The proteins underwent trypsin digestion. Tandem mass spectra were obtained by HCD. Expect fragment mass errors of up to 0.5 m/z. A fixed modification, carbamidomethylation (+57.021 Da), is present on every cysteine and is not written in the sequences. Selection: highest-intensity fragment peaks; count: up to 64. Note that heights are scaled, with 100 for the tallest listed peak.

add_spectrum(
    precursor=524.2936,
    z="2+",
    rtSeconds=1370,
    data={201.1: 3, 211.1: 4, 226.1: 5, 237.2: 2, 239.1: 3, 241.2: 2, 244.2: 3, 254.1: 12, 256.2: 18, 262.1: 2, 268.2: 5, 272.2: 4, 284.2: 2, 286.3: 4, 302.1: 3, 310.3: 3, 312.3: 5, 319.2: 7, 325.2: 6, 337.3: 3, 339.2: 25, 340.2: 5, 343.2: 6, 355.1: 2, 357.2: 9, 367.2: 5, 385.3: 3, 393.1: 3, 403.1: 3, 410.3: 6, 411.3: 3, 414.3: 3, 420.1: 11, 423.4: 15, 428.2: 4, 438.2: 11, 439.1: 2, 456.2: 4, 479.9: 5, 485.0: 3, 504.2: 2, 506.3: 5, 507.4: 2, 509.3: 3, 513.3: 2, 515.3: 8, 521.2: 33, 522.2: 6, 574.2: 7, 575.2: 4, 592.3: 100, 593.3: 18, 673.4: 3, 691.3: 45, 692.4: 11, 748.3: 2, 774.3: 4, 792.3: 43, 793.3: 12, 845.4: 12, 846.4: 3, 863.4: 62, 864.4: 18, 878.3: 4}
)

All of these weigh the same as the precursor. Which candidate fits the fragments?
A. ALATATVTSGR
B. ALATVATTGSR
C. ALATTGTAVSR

B - ALATVATTGSR. Counting the matched b and y ions gives 9 for A, 11 for B and 7 for C.

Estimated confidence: confident, 99%
Marked peaks: [(262.1, "y2 +SR"), (319.2, "y3 +G"), (420.1, "y4 +T"), (521.2, "y5 +T"), (592.3, "y6 +A"), (691.3, "y7 +V"), (792.3, "y8 +T"), (863.4, "y9 +A"), (256.2, "b3 +ALA"), (357.2, "b4 +T"), (456.2, "b5 +V"), (302.1, "y3-NH3"), (403.1, "y4-NH3"), (504.2, "y5-NH3"), (574.2, "y6-H2O"), (673.4, "y7-H2O"), (774.3, "y8-H2O"), (845.4, "y9-H2O"), (423.4, "y9-H2O²⁺"), (339.2, "b4-H2O"), (438.2, "b5-H2O"), (509.3, "b6-H2O"), (439.1, "b5-H2O 13C"), (522.2, "y5 13C"), (593.3, "y6 13C"), (692.4, "y7 13C"), (793.3, "y8 13C"), (864.4, "y9 13C")]